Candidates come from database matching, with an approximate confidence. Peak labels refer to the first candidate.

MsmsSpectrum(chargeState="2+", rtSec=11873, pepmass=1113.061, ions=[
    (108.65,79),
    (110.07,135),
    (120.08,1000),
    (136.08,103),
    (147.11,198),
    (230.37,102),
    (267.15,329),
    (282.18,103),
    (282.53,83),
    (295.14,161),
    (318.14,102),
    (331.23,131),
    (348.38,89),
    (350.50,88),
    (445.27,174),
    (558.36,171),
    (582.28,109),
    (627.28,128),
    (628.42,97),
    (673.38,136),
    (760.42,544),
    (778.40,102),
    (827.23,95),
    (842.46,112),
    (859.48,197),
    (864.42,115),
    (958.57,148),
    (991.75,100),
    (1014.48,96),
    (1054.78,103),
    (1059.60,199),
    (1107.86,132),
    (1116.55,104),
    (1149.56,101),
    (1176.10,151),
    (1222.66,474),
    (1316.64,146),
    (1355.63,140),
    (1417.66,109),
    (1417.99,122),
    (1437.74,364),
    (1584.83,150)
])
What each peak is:
y1 +K: 147.11
y3 +LA: 331.23
y4 +N: 445.27
y5 +I: 558.36
y6 +D: 673.38
y7 +S: 760.42
y8 +V: 859.48
y9 +V: 958.57
y10 +T: 1059.60
y11 +Y: 1222.66
y13 +SQ: 1437.74
y14 +F: 1584.83
b2 +FF: 295.14
y8-NH3: 842.46
a2: 267.15
Imm-F: 120.08
Imm-Y: 136.08
Best candidate: FFGTSTFSQYTVVSDINLAK (very high, 99%)
Mods: none | Chemical formula: C103H153N23O32 | Backbone bonds with an ion: 13 of 19 | Taxon: Homo sapiens | Residues the ladder does not order: G3-T6, S8-Q9, L18-A19

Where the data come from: The sample was obtained from Homo sapiens. Sample conditions: method: Q Exactive, LC-MS/MS. Frag. method: HCD.